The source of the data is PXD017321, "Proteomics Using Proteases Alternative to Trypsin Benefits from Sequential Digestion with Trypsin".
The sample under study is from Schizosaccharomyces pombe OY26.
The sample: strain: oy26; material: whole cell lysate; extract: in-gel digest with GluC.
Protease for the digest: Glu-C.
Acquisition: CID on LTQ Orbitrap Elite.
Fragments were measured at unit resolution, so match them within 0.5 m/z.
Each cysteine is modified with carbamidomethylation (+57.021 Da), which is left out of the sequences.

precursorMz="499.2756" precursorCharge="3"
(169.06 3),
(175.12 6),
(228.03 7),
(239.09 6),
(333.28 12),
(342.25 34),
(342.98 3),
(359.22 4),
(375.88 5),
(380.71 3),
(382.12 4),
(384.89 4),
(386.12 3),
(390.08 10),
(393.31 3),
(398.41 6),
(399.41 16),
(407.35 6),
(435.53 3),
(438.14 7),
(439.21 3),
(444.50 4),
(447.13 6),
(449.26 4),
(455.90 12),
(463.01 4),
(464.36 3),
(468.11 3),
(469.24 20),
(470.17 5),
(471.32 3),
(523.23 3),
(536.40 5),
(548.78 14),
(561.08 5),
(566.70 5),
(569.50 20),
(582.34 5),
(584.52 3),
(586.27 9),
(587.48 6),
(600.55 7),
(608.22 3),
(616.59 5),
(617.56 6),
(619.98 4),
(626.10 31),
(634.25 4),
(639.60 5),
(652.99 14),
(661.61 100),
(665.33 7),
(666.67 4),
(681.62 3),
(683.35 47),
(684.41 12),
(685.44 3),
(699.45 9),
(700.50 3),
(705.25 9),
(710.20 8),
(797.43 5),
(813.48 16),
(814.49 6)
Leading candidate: SSALKIVNPVTHTE [confident, 99%]
Modifications: none | Formula: C65H110N18O22 | Theoretical neutral mass: 1494.8042 Da | Precursor mass error: +0.5 ppm | Backbone bonds with an ion: 7 of 13 | Source protein: Eukaryotic translation initiation factor 4 gamma (tif471, Q10475) | Taxon: Schizosaccharomyces pombe | Precursor neutral mass: 1494.805 Da | Residues whose order the peaks leave open: K5-V7, V10-E14
What each peak is: 586.27 y5, 683.35 y6 +P, 342.25 y6++, 797.43 y7 +N, 399.41 y7++, 569.50 y10++ +KIV, 626.10 y11++ +L, 661.61 y12++ +A, 705.25 y13++ +S, 175.12 b2 +SS, 359.22 b4 +AL, 699.45 b7 +KIV, 813.48 b8 +N, 407.35 b8++, 455.90 b9++ +P, 665.33 y6-H2O, 582.34 b6-H2O, 469.24 b5-H2O or y4-H2O, 684.41 y6 13C, 700.50 b7 13C, 814.49 b8 13C